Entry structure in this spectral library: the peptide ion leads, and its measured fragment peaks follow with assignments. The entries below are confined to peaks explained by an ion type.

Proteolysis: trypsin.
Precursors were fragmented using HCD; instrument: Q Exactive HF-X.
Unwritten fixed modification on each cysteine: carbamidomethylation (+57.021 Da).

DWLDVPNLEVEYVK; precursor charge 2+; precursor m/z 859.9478
129.104 | 3% = y(1)-H2O
130.088 | 3% = y(1)-NH3
147.115 | 7% = y(1)
159.094 | 8% = imm(W)
201.126 | 14% = internal LD-CO
212.106 | 4% = internal PN
229.121 | 11% = internal LD
246.185 | 2% = y(2)
274.122 | 50% = a(2)
284.107 | 17% = b(2)-H2O
302.118 | 100% = b(2)
325.191 | 5% = internal PNL
397.193 | 3% = b(3)-H2O
409.252 | 5% = y(3)
415.204 | 20% = b(3)
454.235 | 10% = internal PNLE
512.224 | 3% = b(4)-H2O
530.232 | 37% = b(4)
538.295 | 9% = y(4)
545.801 | 9% = y(9)²⁺
553.306 | 7% = internal PNLEV
595.334 | 2% = y(10)²⁺
601.311 | 6% = a(5)
629.300 | 8% = b(5)
637.364 | 7% = y(5)
682.351 | 7% = internal PNLEVE
766.409 | 5% = y(6)
879.502 | 3% = y(7)
993.544 | 3% = y(8)
1090.593 | 89% = y(9)
1189.661 | 9% = y(10)
1304.694 | 15% = y(11)
1417.781 | 6% = y(12)
Confidence in the match: confident, 99%

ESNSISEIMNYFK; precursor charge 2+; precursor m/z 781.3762
102.057 | 10% = a(1)
120.083 | 17% = imm(F)
129.104 | 9% = y(1)-H2O
130.088 | 7% = y(1)-NH3
136.077 | 5% = imm(Y)
147.115 | 15% = y(1)
173.131 | 5% = internal SI-CO
174.090 | 5% = internal SN-CO
184.074 | 6% = internal SN-H2O
189.090 | 5% = a(2)
199.074 | 10% = b(2)-H2O
201.126 | 6% = internal SI
202.085 | 12% = internal SN
217.085 | 13% = b(2)
217.141 | 9% = internal IM-CO
243.137 | 6% = internal EI
245.135 | 6% = internal IM
294.185 | 15% = y(2)
312.160 | 5% = internal ISE-H2O
313.119 | 17% = b(3)-H2O
330.171 | 9% = internal ISE
331.131 | 7% = b(3)
400.152 | 46% = b(4)-H2O
418.162 | 16% = b(4)
457.250 | 15% = y(3)
513.237 | 12% = b(5)-H2O
554.265 | 4% = y(4)-NH3
571.295 | 18% = y(4)
702.336 | 23% = y(5)
815.419 | 19% = y(6)
944.471 | 16% = y(7)
1013.487 | 4% = y(8)-H2O
1031.502 | 100% = y(8)
1144.593 | 23% = y(9)
1231.624 | 11% = y(10)
Confidence in the match: confident, 99%